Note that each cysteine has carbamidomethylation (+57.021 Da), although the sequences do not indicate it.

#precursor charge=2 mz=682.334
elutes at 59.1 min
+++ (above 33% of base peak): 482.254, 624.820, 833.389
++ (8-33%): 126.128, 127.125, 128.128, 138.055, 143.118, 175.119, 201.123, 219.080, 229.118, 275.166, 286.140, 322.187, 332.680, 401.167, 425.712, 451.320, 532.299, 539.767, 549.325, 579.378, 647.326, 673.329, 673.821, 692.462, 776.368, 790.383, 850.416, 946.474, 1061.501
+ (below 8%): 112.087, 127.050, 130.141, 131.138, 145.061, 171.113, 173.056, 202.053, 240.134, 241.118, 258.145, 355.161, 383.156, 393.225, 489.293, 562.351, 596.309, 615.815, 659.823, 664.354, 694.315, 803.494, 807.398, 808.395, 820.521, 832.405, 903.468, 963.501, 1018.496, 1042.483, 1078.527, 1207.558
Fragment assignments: {"482.254": "y8²⁺", "624.820": "y11²⁺", "833.389": "y7-NH3", "673.821": "precursor-NH3²⁺", "175.119": "y1", "1061.501": "y9-NH3", "401.167": "b4", "549.325": "y4", "946.474": "y8-NH3", "850.416": "y7", "286.140": "b3", "532.299": "y4-NH3", "647.326": "y5-NH3", "143.118": "int GL-CO", "539.767": "y9²⁺", "776.368": "y6-NH3", "673.329": "precursor-H2O²⁺", "425.712": "y7²⁺", "201.123": "int LD-CO", "229.118": "int LD", "322.187": "y2", "258.145": "a3", "832.405": "y7-H2O", "171.113": "int GL", "963.501": "y8", "1078.527": "y9", "664.354": "y5", "173.056": "b2", "383.156": "b4-H2O", "596.309": "y10²⁺", "112.087": "immonium R-NH3", "615.815": "y11-H2O²⁺", "145.061": "a2", "1042.483": "b10"}
Likeliest peptide: N[Deamidated]GLDLGEDARFR
Estimated confidence: firm
Elemental formula: C57H90N18O21; Matched intensity: 71%; Source protein: Myosin-binding protein C, cardiac-type (Mybpc3, O70468); Position in protein: 1213-1224; Protein's organism: Mus musculus; Precursor neutral mass: 1362.653 Da

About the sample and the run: Organisms in this study: Acyrthosiphon pisum and Mus musculus. The study introduces SDC-ACE, an enrichment method for S-palmitoylated peptides based on their co-precipitation with sodium deoxycholate under acidic conditions. It is applied to mouse brain, to six mouse tissues compared by TMTpro labelling, and to brains of diabetic db/db mice versus wild type. Experimental condition: material: tissue membrane protein fraction (pooled TMT mix of six tissues); tmt channels: kidney, heart, brain, liver, brown adipose tissue, white adipose tissue (2 replicates each), tissue mixture; extract: SDC-ACE enriched de-palmitoylated peptides; method: TMTpro labelling, high pH RP fractionation, Orbitrap Exploris 480, HCD; fraction: high pH fraction 01. The enzyme used for digestion was trypsin. The technique used to fragment the peptides was HCD.